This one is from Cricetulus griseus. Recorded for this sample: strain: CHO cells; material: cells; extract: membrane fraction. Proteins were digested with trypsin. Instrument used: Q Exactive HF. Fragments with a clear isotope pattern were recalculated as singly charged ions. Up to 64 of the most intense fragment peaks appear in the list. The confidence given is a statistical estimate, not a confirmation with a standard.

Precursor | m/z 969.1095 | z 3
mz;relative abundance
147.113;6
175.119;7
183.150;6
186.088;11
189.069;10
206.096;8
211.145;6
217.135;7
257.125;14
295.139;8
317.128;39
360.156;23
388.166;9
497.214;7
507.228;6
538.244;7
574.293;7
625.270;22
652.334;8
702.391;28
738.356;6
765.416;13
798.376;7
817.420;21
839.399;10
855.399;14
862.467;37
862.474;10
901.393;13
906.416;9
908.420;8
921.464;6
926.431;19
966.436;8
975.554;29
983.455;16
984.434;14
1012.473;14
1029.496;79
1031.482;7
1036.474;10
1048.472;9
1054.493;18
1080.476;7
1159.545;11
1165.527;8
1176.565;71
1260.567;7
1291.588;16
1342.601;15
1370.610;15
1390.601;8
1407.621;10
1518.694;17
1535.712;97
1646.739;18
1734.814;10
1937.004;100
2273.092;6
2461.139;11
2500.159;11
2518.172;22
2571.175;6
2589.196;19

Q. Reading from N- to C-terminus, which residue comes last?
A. Lysine (K).

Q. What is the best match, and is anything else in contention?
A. MGQAGSTISNSHAQPFDFPDDNQNAKK (confident)

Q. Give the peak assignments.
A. y13 = 1535.712, y9 = 1029.496, y10 = 1176.565, b3 = 317.128, y6 = 702.391, internal-PFD = 360.156, y23 = 2518.172, y7 = 817.420, y24 = 2589.196, y14-17 = 1646.739, y13-17 = 1518.694, y11 = 1291.588, b14 = 1370.610, y9-17 = 1012.473, internal-GQA = 257.125, y23-18 = 2500.159, y22 = 2461.139, internal-GQ = 186.088, y10-17 = 1159.545, y15 = 1734.814, b2 = 189.069, b4 = 388.166, y24-18 = 2571.175, internal-PFDF = 507.228, y1 = 147.113

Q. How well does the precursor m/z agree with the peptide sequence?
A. With a calculated m/z of 969.1105, the error comes to -1.0 ppm.

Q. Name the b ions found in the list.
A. b2, b3, b4 and b14.

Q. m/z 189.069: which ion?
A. The m/z 189.069 peak is b2, meaning the first 2 residues (MG), charge 1+.

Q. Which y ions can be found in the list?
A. y1, y6, y7, y9, y10, y11, y13, y15, y22, y23 and y24.